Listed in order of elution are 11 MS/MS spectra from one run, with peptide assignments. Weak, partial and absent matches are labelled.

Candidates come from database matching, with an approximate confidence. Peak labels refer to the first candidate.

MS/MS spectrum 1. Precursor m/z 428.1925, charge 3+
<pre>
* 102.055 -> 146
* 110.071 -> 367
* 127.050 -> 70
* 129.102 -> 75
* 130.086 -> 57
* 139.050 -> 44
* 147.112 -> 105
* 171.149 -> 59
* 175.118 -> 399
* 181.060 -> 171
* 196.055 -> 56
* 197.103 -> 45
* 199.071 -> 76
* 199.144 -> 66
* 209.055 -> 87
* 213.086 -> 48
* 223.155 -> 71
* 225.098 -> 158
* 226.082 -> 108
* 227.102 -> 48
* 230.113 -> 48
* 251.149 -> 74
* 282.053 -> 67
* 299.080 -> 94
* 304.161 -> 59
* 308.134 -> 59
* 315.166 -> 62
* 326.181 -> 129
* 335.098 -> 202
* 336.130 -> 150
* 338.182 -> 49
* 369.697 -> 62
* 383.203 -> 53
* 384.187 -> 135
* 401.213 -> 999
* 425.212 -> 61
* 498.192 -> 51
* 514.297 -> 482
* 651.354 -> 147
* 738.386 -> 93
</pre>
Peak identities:
m/z 175.118: y1
m/z 304.161: y2
m/z 401.213: y3
m/z 514.297: y4
m/z 651.354: y5
m/z 326.181: y5++
m/z 738.386: y6
m/z 369.697: y6++
m/z 383.203: y3-H2O
m/z 384.187: y3-NH3
m/z 425.212: y7-H2O++
m/z 226.082: b2-H2O
m/z 102.055: a1
m/z 197.103: internal SH-CO
m/z 223.155: internal HL-CO
m/z 225.098: internal SH
m/z 227.102: internal PE
m/z 251.149: internal HL
m/z 338.182: internal SHL
m/z 110.071: imm. H
ID: ENGDESHLPER
Confidence: secure
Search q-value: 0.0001
Source protein: Secretogranin-2 (SCG2, P13521)
Protein's organism: Homo sapiens

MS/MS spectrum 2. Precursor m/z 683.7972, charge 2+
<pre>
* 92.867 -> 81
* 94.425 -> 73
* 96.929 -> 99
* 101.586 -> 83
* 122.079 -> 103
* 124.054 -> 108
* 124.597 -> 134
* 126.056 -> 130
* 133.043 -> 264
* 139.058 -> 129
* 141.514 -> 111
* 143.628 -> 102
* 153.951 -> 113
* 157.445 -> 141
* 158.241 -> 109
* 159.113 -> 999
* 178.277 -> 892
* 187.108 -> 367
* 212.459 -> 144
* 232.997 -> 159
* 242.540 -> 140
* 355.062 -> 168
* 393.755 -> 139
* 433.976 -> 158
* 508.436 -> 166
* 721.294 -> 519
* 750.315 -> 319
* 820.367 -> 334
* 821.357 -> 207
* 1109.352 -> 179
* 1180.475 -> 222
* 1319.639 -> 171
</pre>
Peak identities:
m/z 721.294: y5
m/z 820.367: y6
m/z 1180.475: y10
m/z 187.108: b2
m/z 159.113: a2
m/z 133.043: imm. C(cam)
ID: SVSGTDVQEEC[Carbamidomethyl]R
Confidence: probable
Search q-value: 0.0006
Source protein: Nuclear autoantigenic sperm protein (NASP, P49321)
Protein's organism: Homo sapiens

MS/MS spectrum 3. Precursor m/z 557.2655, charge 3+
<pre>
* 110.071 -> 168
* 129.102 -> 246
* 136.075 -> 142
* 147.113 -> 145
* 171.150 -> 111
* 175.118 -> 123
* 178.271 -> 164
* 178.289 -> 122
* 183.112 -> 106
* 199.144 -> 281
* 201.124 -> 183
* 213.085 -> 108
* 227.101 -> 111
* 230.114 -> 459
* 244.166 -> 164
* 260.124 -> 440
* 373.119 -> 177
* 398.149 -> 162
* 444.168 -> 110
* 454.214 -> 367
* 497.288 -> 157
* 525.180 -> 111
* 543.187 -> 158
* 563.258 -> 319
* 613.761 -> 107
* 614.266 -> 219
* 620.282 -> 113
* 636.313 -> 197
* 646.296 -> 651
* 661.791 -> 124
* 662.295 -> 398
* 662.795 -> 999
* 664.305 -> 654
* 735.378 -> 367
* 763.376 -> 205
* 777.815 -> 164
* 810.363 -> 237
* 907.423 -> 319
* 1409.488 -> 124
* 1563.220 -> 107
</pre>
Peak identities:
m/z 147.113: y1
m/z 810.363: y7
m/z 907.423: y8
m/z 454.214: y8++
m/z 563.258: b4
m/z 664.305: b5
m/z 763.376: b6
m/z 662.295: b11++
m/z 129.102: y1-H2O
m/z 646.296: b5-H2O
m/z 636.313: a5
m/z 735.378: a6
m/z 373.119: internal PC[Carbamidomethyl]D
m/z 136.075: imm. Y
ID: RNYETVPC[Carbamidomethyl]DSTISK
Confidence: probable
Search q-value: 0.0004
Source protein: Adhesion G-protein coupled receptor G6 (ADGRG6, Q86SQ4)
Protein's organism: Homo sapiens

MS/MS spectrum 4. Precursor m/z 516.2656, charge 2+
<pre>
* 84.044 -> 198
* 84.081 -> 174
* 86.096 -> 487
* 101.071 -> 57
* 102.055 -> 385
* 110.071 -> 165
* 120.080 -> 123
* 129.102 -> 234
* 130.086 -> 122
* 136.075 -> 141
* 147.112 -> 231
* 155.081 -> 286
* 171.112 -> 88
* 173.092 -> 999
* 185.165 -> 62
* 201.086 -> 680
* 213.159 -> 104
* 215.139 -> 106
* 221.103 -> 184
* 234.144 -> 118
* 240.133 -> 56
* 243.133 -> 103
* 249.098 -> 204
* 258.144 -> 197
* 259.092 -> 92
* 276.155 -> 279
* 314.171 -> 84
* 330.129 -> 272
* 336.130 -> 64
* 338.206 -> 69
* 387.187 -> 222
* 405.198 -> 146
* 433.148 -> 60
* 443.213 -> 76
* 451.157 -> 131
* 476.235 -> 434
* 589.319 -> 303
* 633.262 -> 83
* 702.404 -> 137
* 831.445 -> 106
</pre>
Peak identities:
m/z 147.112: y1
m/z 276.155: y2
m/z 405.198: y3
m/z 476.235: y4
m/z 589.319: y5
m/z 702.404: y6
m/z 831.445: y7
m/z 201.086: b2
m/z 330.129: b3
m/z 443.213: b4
m/z 129.102: y1-H2O
m/z 130.086: y1-NH3
m/z 258.144: y2-H2O
m/z 387.187: y3-H2O
m/z 173.092: a2
m/z 215.139: internal EL-CO
m/z 243.133: internal EL
m/z 259.092: internal EE
m/z 314.171: internal LAE
m/z 84.044: imm. E-H2O
m/z 84.081: imm. K-NH3
m/z 86.096: imm. L/I
m/z 102.055: imm. E
ID: AEELLAEEK
Confidence: secure
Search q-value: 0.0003
Source protein: Dynamin-1-like protein (DNM1L, O00429)
Protein's organism: Homo sapiens

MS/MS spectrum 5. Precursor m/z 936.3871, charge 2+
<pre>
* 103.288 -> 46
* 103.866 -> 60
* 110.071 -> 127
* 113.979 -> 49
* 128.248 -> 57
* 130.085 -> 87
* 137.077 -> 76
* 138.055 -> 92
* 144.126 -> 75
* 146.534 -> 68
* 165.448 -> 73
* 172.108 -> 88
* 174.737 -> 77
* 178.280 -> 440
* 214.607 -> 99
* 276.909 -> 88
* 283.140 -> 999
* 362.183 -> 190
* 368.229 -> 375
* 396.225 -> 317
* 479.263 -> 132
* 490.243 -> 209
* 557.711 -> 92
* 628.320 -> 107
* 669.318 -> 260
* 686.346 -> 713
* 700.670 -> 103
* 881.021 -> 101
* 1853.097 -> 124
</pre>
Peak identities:
m/z 362.183: b3
m/z 490.243: b4
m/z 130.085: y1-NH3
m/z 110.071: imm. H
ID: [Gln->pyro-Glu]-QLHQSC[Carbamidomethyl]QTDDGEDDLK
Confidence: uncertain

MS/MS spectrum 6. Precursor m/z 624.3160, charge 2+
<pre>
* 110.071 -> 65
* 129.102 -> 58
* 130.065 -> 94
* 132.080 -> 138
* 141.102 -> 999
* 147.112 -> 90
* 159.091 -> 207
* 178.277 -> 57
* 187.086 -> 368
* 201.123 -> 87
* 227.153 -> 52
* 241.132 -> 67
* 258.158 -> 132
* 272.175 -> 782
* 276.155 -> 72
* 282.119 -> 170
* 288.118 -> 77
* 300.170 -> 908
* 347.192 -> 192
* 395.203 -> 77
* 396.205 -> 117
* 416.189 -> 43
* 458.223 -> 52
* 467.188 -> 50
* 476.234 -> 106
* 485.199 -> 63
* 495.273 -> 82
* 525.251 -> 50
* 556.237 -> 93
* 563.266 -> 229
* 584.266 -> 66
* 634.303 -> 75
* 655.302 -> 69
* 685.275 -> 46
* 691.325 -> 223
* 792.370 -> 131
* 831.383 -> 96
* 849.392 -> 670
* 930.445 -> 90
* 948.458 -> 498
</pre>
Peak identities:
m/z 147.112: y1
m/z 276.155: y2
m/z 948.458: y8
m/z 300.170: b2
m/z 129.102: y1-H2O
m/z 930.445: y8-H2O
m/z 272.175: a2
m/z 159.091: imm. W
ID: WIQKGEETEK
Confidence: probable
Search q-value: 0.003
Source protein: Reelin (RELN, P78509)
Protein's organism: Homo sapiens

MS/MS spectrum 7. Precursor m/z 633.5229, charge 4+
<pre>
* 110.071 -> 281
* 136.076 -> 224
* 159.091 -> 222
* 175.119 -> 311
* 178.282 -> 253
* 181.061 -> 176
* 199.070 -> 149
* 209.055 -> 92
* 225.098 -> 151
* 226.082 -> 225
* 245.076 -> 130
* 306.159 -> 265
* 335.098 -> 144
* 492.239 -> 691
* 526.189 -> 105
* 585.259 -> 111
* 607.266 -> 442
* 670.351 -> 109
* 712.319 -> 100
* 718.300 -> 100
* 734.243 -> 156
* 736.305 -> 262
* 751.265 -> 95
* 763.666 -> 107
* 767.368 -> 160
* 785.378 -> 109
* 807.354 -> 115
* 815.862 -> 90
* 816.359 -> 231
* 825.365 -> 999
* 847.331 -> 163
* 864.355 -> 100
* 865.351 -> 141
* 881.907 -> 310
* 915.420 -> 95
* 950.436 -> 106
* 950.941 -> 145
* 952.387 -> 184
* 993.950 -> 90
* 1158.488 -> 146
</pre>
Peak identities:
m/z 175.119: y1
m/z 306.159: y2
m/z 492.239: y3
m/z 607.266: y4
m/z 736.305: y5
m/z 865.351: y6
m/z 952.387: y7
m/z 712.319: y11++
m/z 825.365: y13++
m/z 881.907: y14++
m/z 950.436: y15++
m/z 993.950: y16++
m/z 718.300: y5-H2O
m/z 816.359: y13-H2O++
m/z 226.082: b2-H2O
m/z 751.265: b7-H2O
m/z 864.355: b8-H2O
m/z 225.098: internal SH
m/z 245.076: internal DE
m/z 585.259: internal PERDS
m/z 110.071: imm. H
m/z 159.091: imm. W
m/z 950.941: y15++ M+1
ID: ENGDESHLPERDSLSEEDWMR
Confidence: secure
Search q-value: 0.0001
Source protein: Secretogranin-2 (SCG2, P13521)
Protein's organism: Homo sapiens

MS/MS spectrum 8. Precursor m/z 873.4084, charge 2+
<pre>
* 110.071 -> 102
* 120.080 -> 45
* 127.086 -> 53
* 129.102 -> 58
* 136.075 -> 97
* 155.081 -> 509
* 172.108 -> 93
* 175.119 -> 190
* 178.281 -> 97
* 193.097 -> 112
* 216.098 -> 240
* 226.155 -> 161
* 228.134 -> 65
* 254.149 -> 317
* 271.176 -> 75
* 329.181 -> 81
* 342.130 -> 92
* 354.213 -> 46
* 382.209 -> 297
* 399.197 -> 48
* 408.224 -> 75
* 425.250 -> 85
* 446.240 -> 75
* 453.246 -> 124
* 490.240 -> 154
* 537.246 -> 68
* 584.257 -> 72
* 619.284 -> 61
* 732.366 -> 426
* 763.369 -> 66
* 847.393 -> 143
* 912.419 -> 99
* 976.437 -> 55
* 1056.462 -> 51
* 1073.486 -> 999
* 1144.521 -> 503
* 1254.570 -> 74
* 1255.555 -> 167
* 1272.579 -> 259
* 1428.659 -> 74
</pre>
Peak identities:
m/z 175.119: y1
m/z 490.240: y3
m/z 619.284: y4
m/z 732.366: y5
m/z 847.393: y6
m/z 976.437: y7
m/z 1073.486: y8
m/z 537.246: y8++
m/z 1144.521: y9
m/z 1272.579: y10
m/z 1428.659: y12
m/z 763.369: y13++
m/z 1056.462: y8-NH3
m/z 1254.570: y10-H2O
m/z 1255.555: y10-NH3
m/z 193.097: a2
m/z 127.086: internal PG-CO
m/z 155.081: internal PG
m/z 228.134: internal VQ
m/z 254.149: internal PGV
m/z 342.130: internal PED
m/z 382.209: internal PGVQ
m/z 453.246: internal PGVQA
m/z 584.257: internal PEDLE
m/z 136.075: imm. Y
ID: GYPGVQAPEDLEWER
Confidence: secure
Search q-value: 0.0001
Source protein: Secretogranin-1 (CHGB, P05060)
Protein's organism: Homo sapiens

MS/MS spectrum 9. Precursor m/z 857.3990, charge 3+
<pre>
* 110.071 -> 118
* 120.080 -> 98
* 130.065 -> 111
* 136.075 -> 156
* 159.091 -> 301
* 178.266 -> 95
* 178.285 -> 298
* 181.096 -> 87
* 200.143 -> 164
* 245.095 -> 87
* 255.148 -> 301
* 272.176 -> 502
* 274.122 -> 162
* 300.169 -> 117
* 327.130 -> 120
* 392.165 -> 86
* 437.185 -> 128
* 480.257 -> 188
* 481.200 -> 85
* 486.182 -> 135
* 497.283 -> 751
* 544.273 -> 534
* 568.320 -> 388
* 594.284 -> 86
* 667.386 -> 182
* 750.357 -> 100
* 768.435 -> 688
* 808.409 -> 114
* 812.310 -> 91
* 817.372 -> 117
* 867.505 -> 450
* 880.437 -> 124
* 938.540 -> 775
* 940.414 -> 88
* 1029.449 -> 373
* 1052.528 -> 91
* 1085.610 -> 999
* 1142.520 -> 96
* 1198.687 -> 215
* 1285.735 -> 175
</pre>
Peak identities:
m/z 544.273: y5
m/z 817.372: y8
m/z 1029.449: y10
m/z 1142.520: y11
m/z 300.169: b2
m/z 272.176: a2
m/z 327.130: internal DPN
m/z 392.165: internal PM[Oxidation]F
m/z 486.182: internal PDGTD
m/z 110.071: imm. H
m/z 120.080: imm. F
m/z 159.091: imm. W
ID: WLSEPM[Oxidation]FVDAHVIPDGTDPNDAK
Confidence: uncertain
Likely co-fragmented peptide: SSGPTSLFAVTVAPPGAR, charge 2, m/z 857.96; its peaks: y5 497.283, y6 568.320, y7 667.386, y8 768.435, y9 867.505, y10 938.540, y11 1085.610, y12 1198.687

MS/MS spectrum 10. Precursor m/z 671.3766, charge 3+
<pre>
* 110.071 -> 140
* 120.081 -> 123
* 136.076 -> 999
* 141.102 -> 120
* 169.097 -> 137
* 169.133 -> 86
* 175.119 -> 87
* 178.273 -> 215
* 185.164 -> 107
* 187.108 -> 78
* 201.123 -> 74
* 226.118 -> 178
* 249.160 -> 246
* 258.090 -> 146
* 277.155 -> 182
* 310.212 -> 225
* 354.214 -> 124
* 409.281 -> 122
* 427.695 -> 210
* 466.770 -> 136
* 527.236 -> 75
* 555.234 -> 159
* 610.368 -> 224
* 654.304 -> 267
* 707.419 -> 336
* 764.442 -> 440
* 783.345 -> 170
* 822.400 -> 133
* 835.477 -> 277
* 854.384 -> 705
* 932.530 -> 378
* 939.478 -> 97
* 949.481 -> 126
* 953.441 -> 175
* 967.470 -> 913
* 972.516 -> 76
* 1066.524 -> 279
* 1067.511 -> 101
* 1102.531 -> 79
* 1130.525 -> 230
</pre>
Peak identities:
m/z 175.119: y1
m/z 610.368: y5
m/z 707.419: y6
m/z 354.214: y6++
m/z 764.442: y7
m/z 835.477: y8
m/z 932.530: y9
m/z 466.770: y9++
m/z 310.212: b3
m/z 409.281: b4
m/z 169.133: a2
m/z 226.118: internal PAG
ID: VPIVIQDDSLPAGPPPQIR
Confidence: probable
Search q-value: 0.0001
Source protein: SUZ RNA-binding domain-containing (SZRD1, Q7Z422)
Protein's organism: Homo sapiens

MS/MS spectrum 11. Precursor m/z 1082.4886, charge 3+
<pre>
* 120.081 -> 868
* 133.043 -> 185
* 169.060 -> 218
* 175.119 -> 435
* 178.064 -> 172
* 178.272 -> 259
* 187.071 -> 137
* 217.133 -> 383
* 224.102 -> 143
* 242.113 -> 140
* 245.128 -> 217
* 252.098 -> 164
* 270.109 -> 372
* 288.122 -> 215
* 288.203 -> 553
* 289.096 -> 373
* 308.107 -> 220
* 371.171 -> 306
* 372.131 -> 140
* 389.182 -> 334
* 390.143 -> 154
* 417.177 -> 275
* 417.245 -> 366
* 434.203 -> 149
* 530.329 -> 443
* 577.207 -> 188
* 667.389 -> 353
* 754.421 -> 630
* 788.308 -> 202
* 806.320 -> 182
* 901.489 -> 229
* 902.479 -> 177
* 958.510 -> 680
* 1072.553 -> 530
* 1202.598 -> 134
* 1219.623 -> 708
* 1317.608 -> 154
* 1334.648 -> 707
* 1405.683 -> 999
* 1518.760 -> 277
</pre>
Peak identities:
m/z 175.119: y1
m/z 288.203: y2
m/z 417.245: y3
m/z 530.329: y4
m/z 667.389: y5
m/z 754.421: y6
m/z 901.489: y7
m/z 958.510: y8
m/z 1072.553: y9
m/z 1219.623: y10
m/z 1334.648: y11
m/z 1405.683: y12
m/z 1518.760: y13
m/z 187.071: b2
m/z 288.122: b3
m/z 1202.598: y10-NH3
m/z 169.060: b2-H2O
m/z 270.109: b3-H2O
m/z 417.177: b4-H2O
m/z 577.207: b5-H2O
m/z 806.320: b7-H2O
m/z 217.133: internal PF-CO
m/z 224.102: internal SGP-H2O
m/z 242.113: internal SGP
m/z 245.128: internal PF
m/z 289.096: internal C[Carbamidomethyl]Q
m/z 308.107: internal FC[Carbamidomethyl]
m/z 372.131: internal C[Carbamidomethyl]QT-H2O
m/z 389.182: internal SGPF
m/z 390.143: internal C[Carbamidomethyl]QT
m/z 120.081: imm. F
m/z 133.043: imm. C(cam)
ID: EGTFC[Carbamidomethyl]QTASGQDGSGPFLADFNGFSHLELR
Confidence: secure
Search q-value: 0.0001
Source protein: Agrin (AGRN, O00468)
Protein's organism: Homo sapiens

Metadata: Sample origin: Homo sapiens. Conditioned media from leader and follower cultures; label-free LC-MS/MS proteomics on Orbitrap Fusion Lumos, searched against human UniProtKB/Swiss-Prot. Sample details: material: conditioned medium; strain: leader subpopulation. Enzyme: trypsin. The instrument was Thermo Orbitrap Fusion Lumos Tribrid, and the fragmentation method was HCD.